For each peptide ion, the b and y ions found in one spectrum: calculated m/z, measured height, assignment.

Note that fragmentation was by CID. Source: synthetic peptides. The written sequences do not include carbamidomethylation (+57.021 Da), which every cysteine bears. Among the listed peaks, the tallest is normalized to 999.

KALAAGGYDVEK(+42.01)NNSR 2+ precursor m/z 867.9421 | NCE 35
262.15 (20) [y2]
313.22 (40) [b3]
376.19 (20) [y3]
384.26 (190) [b4]
424.22 (30) [b9^2]
455.30 (210) [b5]
473.75 (20) [b10^2]
490.24 (190) [y4]
502.24 (30) [y8^2]
512.32 (80) [b6]
569.34 (30) [b7]
623.33 (60) [b12^2]
640.80 (10) [y11^2]
660.34 (310) [y5]
676.32 (20) [y12^2]
680.35 (40) [b13^2]
711.83 (20) [y13^2]
732.40 (170) [b8]
737.37 (40) [b14^2]
768.38 (50) [y14^2]
789.38 (390) [y6]
803.89 (190) [y15^2]
847.43 (350) [b9]
888.45 (509) [y7]
946.50 (150) [b10]
1003.48 (330) [y8]
1075.54 (200) [b11]
1166.54 (240) [y9]
1223.57 (390) [y10]
1245.65 (180) [b12]
1280.59 (999) [y11]
1351.62 (619) [y12]
1359.69 (30) [b13]
1422.66 (240) [y13]
1535.74 (110) [y14]
1560.77 (50) [b15]
1606.78 (100) [y15]

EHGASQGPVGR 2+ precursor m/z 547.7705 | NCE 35
232.14 (182) [y2]
267.11 (272) [b2]
395.17 (91) [b4]
428.26 (182) [y4]
482.20 (182) [b5]
483.25 (272) [y10^2]
485.28 (454) [y5]
613.34 (182) [y6]
700.37 (363) [y7]
771.41 (182) [y8]
828.43 (999) [y9]

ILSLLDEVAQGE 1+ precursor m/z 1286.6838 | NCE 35
427.29 (20) [b4]
540.38 (120) [b5]
632.29 (30) [y6]
655.40 (70) [b6]
747.32 (30) [y7]
784.45 (170) [b7]
860.40 (30) [y8]
883.51 (629) [b8]
954.55 (529) [b9]
973.48 (40) [y9]
1060.52 (70) [y10]
1082.61 (999) [b10]
1139.63 (649) [b11]

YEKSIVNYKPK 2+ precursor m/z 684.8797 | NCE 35
244.17 (230) [y2]
293.11 (80) [b2]
372.26 (90) [y3]
421.21 (70) [b3]
474.78 (10) [y8^2]
508.24 (170) [b4]
535.32 (100) [y4]
538.83 (999) [y9^2]
563.30 (20) [b9^2]
603.35 (270) [y10^2]
611.83 (100) [b10^2]
621.32 (310) [b5]
649.37 (330) [y5]
720.39 (150) [b6]
748.44 (490) [y6]
834.44 (90) [b7]
861.52 (370) [y7]
948.55 (959) [y8]
997.50 (190) [b8]
1076.65 (200) [y9]
1125.59 (579) [b9]
1205.69 (10) [y10]
1222.65 (10) [b10]

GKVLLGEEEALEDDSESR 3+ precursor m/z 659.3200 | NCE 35
256.18 (10) [b5^2]
262.15 (100) [y2]
285.19 (20) [b3]
354.64 (50) [y6^2]
391.19 (100) [y3]
398.28 (60) [b4]
419.16 (60) [y7^2]
475.71 (180) [y8^2]
478.23 (190) [y4]
511.36 (150) [b5]
513.78 (380) [b10^2]
568.38 (50) [b6]
570.32 (689) [b11^2]
575.75 (60) [y10^2]
593.25 (240) [y5]
634.84 (999) [b12^2]
640.27 (150) [y11^2]
692.35 (210) [b13^2]
697.42 (70) [b7]
704.79 (20) [y12^2]
708.28 (619) [y6]
733.30 (50) [y13^2]
749.87 (260) [b14^2]
789.84 (90) [y14^2]
793.38 (210) [b15^2]
826.47 (40) [b8]
837.32 (659) [y7]
846.38 (100) [y15^2]
857.90 (180) [b16^2]
895.92 (80) [y16^2]
901.42 (150) [b17^2]
950.41 (100) [y8]
955.51 (80) [b9]
1021.44 (40) [y9]
1026.55 (270) [b10]
1139.63 (70) [b11]

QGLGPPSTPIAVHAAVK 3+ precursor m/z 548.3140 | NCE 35
299.17 (97) [b3]
348.21 (49) [y7^2]
388.26 (24) [y4]
453.25 (463) [b5]
503.81 (73) [y10^2]
525.31 (49) [y5]
595.85 (366) [y12^2]
624.38 (49) [y6]
644.37 (999) [y13^2]
672.89 (536) [y14^2]
695.42 (122) [y7]
729.43 (97) [y15^2]
757.94 (24) [y16^2]
905.56 (97) [y9]